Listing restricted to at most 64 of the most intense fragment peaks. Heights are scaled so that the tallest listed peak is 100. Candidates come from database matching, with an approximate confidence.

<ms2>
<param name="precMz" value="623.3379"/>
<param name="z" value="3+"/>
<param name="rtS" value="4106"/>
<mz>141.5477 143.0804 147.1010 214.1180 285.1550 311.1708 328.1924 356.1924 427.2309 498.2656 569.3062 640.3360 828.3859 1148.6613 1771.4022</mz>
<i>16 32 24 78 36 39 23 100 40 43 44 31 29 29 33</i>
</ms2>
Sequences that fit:
- LGQQAARQRAELEELR - uncertain
Precursor neutral mass: 1866.992 Da
Peak identities: {"427.2309": "b4", "498.2656": "b5", "569.3062": "b6"}

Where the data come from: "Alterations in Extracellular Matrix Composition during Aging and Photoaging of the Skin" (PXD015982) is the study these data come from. The sample was obtained from Homo sapiens. Digest: trypsin. Spectra were acquired on LTQ Orbitrap Velos.